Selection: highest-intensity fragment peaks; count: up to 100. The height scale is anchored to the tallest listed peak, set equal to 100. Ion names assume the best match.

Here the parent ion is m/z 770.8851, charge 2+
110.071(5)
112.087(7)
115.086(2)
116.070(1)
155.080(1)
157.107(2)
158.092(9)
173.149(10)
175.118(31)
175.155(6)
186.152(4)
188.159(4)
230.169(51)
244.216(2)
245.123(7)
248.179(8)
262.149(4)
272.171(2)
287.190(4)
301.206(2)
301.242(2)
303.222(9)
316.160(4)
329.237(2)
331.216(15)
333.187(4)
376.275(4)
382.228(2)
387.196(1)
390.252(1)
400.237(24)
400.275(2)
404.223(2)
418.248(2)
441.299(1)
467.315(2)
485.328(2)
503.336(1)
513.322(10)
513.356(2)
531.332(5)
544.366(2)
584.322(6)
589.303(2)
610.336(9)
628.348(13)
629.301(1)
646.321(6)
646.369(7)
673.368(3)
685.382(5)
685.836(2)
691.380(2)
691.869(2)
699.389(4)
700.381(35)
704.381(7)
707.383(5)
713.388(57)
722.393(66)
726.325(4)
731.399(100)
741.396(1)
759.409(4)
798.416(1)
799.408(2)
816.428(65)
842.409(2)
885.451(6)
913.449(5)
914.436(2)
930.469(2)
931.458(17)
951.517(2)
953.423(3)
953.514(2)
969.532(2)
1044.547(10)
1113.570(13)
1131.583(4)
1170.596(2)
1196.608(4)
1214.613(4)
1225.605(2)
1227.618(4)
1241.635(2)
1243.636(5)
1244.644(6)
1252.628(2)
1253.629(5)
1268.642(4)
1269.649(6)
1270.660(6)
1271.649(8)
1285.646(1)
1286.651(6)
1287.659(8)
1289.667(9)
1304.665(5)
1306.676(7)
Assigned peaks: 112.09: imm. R-NH3; 157.11: y1-H2O; 158.09: y1-NH3; 175.12: y1; 230.17: whole tag; 245.12: y2-NH3; 262.15: y2; 303.22: a1; 316.16: y3-NH3; 331.22: b1; 333.19: y3; 387.20: y4-NH3; 400.24: b2-H3PO4; 404.22: y4; 513.32: b3-H3PO4; 589.30: y7; 629.30: y8-NH3; 646.32: y8; 741.40: y9-H2O; 759.41: y9; 798.42: y10-H2O; 799.41: y10-NH3; 816.43: y10; 913.45: y11-NH3; 930.47: y11
Peptide: [TMT6plex]-TS[Phospho]LNGLGGGAAASR
Certainty: 99%
Competing matches: -
Modified residues: a TMT 6/10/11-plex tag on the N-terminus and phosphorylation on S2
Monoisotopic mass: 1539.7609 Da
Share of listed intensity explained: 32%
Bonds covered: 10 of 13
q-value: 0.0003
Protein: Uncharacterized protein (CHLRE_04g228550v5, A0A2K3DUU5)
Species: Chlamydomonas reinhardtii
Observed mass: 1539.756 Da

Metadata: This one is from Chlamydomonas reinhardtii. Sample details: method: TMT 6-plex, Q Exactive Plus. For digestion, trypsin was used. For these spectra the fragmentation method was HCD.